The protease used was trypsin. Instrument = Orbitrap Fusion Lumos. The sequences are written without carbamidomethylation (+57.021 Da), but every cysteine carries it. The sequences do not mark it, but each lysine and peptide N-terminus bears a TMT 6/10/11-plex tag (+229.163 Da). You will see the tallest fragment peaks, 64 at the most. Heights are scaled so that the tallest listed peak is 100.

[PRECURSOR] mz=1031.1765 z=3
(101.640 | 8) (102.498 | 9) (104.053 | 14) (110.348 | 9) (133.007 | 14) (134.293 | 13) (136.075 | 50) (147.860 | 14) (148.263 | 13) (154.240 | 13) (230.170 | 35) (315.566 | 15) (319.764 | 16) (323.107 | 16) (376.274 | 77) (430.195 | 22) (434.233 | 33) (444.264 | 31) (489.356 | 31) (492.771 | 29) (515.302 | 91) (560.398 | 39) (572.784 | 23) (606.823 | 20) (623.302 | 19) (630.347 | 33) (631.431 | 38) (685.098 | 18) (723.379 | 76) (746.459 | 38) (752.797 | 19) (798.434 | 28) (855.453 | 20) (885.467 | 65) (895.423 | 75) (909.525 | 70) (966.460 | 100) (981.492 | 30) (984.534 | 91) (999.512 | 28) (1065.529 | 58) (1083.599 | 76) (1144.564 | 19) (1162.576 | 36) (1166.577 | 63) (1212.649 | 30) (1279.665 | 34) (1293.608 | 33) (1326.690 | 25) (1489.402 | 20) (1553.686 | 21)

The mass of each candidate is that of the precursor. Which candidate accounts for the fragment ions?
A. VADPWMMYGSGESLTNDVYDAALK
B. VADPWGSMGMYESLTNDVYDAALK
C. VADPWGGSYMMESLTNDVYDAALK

Answer: C

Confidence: very strong, 99%
Peak labels:
- 376.274: y1
- 489.356: y2
- 560.398: y3
- 631.431: y4
- 746.459: y5
- 909.525: y6
- 515.302: b3
- 798.434: b5
- 855.453: b6
- 999.512: b8
- 1162.576: b9
- 1293.608: b10
- 1553.686: b12
- 981.492: b8-H2O
- 1144.564: b9-H2O
- 430.195: int. TNDV
- 104.053: immonium M
- 136.075: immonium Y
- 230.170: whole tag